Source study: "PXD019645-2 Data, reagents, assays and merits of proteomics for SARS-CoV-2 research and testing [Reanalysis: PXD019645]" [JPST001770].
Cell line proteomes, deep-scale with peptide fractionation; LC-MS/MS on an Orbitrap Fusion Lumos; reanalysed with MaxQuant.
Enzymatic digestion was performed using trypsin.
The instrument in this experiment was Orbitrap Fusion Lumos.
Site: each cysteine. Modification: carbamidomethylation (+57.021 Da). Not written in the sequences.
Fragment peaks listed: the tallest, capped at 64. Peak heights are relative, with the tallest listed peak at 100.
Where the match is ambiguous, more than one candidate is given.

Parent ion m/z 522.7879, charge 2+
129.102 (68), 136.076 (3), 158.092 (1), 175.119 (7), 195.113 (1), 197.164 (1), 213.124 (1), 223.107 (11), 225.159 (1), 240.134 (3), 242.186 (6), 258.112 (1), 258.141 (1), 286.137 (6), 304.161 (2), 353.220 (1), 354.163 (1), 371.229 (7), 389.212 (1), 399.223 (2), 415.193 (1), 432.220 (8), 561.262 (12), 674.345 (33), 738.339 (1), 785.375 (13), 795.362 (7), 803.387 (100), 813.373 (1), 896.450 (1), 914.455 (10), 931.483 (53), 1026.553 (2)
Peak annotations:
y1 +R: 175.119
y2 +E: 304.161
y3 +Q: 432.220
y4 +E: 561.262
y5 +L: 674.345
y6 +E: 803.387
y7 +K: 931.483
b2 +IK: 242.186
b3 +E: 371.229
y1-NH3: 158.092
y3-NH3: 415.193
y6-H2O: 785.375
y7-NH3: 914.455
b2-NH3: 225.159
b3-H2O: 353.220
Leading candidate: IKELEQER, 0.99
PTMs: none
Molecular formula: C44H77N13O16
Calculated monoisotopic mass: 1043.5611 Da
Bonds covered: 7 of 7
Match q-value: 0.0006
Observed mass: 1043.561 Da
Order not fixed by the main ion series: none